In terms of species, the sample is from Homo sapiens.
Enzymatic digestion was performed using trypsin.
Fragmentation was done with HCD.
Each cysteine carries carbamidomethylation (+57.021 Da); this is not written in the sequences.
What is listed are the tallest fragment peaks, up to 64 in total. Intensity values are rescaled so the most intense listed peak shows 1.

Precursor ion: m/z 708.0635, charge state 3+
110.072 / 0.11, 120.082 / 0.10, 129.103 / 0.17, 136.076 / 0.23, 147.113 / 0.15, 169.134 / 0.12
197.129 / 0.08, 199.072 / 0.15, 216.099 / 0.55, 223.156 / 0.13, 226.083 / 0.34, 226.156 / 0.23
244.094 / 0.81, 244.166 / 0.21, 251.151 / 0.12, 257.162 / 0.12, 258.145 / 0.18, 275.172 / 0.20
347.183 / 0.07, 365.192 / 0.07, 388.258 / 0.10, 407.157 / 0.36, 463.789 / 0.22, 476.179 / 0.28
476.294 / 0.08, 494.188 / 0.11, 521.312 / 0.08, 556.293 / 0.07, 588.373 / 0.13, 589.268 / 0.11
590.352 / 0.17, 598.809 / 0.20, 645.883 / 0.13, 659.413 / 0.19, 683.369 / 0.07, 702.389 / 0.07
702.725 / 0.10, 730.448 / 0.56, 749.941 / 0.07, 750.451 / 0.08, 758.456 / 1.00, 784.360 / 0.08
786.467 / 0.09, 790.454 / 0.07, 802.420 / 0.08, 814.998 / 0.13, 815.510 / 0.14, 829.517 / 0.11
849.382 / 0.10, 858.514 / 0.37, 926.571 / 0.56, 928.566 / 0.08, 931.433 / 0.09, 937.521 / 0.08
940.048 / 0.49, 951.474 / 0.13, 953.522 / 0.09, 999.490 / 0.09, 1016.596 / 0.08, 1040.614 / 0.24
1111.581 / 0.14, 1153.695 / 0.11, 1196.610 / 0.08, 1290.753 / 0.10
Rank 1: NEYSIPKHINPVAASLIQK
Probability correct: 0.99
Matched intensity: 81% | From protein: Serine/threonine-protein kinase PLK1 (PLK1, P53350) | Organism: Homo sapiens
Fragment assignments:
758.456 → y14(2+)
244.094 → b2
730.448 → y7
926.571 → y9
216.099 → a2
940.048 → y17(2+)
858.514 → y16(2+)
407.157 → b3
226.083 → b2-H2O
476.179 → b4-H2O
1040.614 → y10
226.156 → int. PK
136.076 → imm(Y)
463.789 → y9(2+)
275.172 → y2
598.809 → b10(2+)
659.413 → y6
258.145 → y2-NH3
129.103 → y1-H2O
147.113 → y1
951.474 → b8-H2O
588.373 → y5
223.156 → int. HI-CO
645.883 → y12(2+)
814.998 → y15(2+)
257.162 → y2-H2O
251.151 → int. HI
169.134 → int. PV-CO
494.188 → b4
1153.695 → y11
110.072 → imm(H)
589.268 → b5-H2O
829.517 → y8
702.725 → precursor-NH3(3+) 13C
1290.753 → y12
388.258 → y3
802.420 → b15-H2O(2+)
197.129 → int. PV
1196.610 → b10
365.192 → int. HIN
749.941 → y14-NH3(2+)
702.389 → precursor-NH3(3+)